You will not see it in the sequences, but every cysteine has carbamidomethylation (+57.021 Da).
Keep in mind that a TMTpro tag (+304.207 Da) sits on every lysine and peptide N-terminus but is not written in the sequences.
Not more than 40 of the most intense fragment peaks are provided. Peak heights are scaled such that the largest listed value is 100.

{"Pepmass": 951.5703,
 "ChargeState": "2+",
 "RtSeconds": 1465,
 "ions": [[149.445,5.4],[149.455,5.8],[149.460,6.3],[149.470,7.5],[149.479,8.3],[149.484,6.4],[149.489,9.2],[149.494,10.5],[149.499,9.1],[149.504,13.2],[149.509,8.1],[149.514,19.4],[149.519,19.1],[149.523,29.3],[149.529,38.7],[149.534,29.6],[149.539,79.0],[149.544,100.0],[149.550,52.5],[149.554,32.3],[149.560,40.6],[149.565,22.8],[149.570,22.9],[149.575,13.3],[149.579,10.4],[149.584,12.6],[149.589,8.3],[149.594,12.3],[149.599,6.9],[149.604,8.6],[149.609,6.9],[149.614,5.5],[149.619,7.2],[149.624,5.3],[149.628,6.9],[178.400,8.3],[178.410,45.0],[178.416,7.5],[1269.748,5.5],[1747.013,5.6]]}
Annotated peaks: 1269.748 -> y8
Top hit: VTQPELIQTHK
Est. probability: 0.60
Neutral mass: 1901.126 Da

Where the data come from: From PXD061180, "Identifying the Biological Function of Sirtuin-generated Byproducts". Origin (species): Homo sapiens. Recorded for this sample: strain: HCT116; material: cell lysate; extract: soluble fraction after 48-58 °C heat gradient; multiplexed treatments: water control, O-acetyl-ADP-ribose, ADP-ribose, nicotinamide, NAD, AMP (1 mM each). The proteins were cleaved with trypsin. The measurements used Orbitrap Fusion Lumos as the mass spectrometer and HCD for fragmentation.